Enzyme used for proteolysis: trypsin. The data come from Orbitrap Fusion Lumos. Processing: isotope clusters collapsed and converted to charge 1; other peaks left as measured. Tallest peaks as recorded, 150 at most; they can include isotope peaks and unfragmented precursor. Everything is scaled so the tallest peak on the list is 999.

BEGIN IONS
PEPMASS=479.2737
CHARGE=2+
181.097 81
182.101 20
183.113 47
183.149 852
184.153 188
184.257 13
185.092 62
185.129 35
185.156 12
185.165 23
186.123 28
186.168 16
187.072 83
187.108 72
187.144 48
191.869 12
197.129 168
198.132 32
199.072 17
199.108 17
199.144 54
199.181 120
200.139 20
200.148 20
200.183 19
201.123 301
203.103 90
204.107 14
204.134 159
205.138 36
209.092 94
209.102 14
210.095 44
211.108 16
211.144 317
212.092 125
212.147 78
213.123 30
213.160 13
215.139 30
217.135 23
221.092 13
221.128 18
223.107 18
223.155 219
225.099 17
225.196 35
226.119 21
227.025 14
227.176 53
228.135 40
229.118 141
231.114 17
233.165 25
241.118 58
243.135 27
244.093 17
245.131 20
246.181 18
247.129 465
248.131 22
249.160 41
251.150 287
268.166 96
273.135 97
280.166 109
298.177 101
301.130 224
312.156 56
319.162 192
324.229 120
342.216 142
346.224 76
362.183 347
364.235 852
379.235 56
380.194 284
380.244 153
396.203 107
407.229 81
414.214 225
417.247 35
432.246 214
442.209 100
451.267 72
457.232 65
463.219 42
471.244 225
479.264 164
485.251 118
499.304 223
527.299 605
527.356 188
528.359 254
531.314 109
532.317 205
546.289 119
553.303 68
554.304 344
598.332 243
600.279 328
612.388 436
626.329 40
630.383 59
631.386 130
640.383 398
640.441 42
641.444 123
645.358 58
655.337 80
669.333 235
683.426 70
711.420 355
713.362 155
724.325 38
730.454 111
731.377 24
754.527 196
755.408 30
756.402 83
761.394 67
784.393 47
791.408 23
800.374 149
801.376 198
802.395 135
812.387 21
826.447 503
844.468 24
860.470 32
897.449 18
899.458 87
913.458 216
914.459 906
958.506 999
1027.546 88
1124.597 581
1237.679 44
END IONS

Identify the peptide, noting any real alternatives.
LLHYLADL
Conf.: near certain, 99%
Next best: nothing close

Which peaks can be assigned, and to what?
247.129 is y2; 731.377 is y6; 227.176 is b2; 364.235 is b3; 527.299 is b4; 640.383 is b5; 711.420 is b6; 826.447 is b7; 229.118 is y2-H2O; 713.362 is y6-H2O; 346.224 is b3-H2O; 199.181 is a2; 499.304 is a4; 612.388 is a5; 683.426 is a6; 414.214 is int LHY; 463.219 is int YLAD; 485.251 is int HYLA; 200.183 is a2+i; 248.131 is y2+i

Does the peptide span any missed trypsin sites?
No.

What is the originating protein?
Pyruvate carboxylase 2 (PYC2, P32327), residues 485 to 492.

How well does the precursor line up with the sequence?
m/z calculated: 479.2738. Resulting error: -0.3 ppm.